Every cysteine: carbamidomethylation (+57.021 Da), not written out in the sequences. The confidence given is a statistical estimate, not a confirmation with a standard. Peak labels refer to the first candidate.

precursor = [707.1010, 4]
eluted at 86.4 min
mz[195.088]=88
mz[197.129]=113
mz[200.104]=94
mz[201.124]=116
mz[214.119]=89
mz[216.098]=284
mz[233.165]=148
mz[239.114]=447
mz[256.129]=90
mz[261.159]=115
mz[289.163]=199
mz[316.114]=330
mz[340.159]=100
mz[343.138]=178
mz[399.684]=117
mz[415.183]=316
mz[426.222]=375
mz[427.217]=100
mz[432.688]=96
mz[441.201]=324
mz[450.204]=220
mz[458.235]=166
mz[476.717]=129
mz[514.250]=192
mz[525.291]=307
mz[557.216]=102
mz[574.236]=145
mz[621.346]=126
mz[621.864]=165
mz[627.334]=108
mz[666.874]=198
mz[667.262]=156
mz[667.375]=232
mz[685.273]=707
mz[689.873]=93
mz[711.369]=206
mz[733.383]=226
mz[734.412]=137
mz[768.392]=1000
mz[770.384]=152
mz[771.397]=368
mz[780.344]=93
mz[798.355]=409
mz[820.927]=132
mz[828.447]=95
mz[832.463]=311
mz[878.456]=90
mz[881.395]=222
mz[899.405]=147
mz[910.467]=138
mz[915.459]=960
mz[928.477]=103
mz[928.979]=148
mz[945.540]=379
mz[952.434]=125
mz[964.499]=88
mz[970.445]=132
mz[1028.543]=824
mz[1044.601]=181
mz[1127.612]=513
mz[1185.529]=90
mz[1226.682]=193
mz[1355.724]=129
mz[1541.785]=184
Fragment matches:
mz,ion
289.163,y2 +NR
426.222,y3 +H
525.291,y4 +V
711.369,y5 +W
768.392,y6 +G
915.459,y7 +F
458.235,y7++
1028.543,y8 +L
1127.612,y9 +V
1226.682,y10 +V
1355.724,y11 +E
1541.785,y13 +GE
771.397,y13++
820.927,y14++ +V
928.477,y16++ +TN
239.114,b2 +TH
340.159,b3 +T
557.216,b5 +CG
685.273,b6 +Q
343.138,b6++
798.355,b7 +L
399.684,b7++
899.405,b8 +T
450.204,b8++
970.445,b9 +A
1185.529,b11 +TN
667.262,b6-H2O
780.344,b7-H2O
881.395,b8-H2O
441.201,b8-H2O++
952.434,b9-H2O
476.717,b9-H2O++
214.119,NV internal
216.098,TN internal
233.165,LF-CO internal
261.159,LF internal
316.114,GEE internal
415.183,VGEE internal
928.979,y16++ isotope
Candidate sequences:
- THTCGQLTATNVGEEVVLFGWVHNR (prob. 99%)
Mods: only the fixed ones | Formula: C123H189N37O38S | Calculated monoisotopic mass: 2824.3715 Da | Matched intensity: 74% | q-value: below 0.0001 | Protein match: Aspartate--tRNA(Asp/Asn) ligase (aspS, Q1D3C3) | Protein positions: 12-36 | Species: Myxococcus xanthus | Observed mass: 2824.375 Da | Stretches of unproven order: T1-H2, C4-G5, T10-N11, G13-E14, N24-R25

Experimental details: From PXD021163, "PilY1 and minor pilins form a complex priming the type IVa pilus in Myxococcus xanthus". Species of origin: Myxococcus xanthus DK 1622. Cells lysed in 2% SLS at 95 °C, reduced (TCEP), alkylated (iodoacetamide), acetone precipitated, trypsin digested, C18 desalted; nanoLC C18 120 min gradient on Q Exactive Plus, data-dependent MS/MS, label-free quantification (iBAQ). Experimental condition: strain: DK1622 derivative. The protease used was trypsin.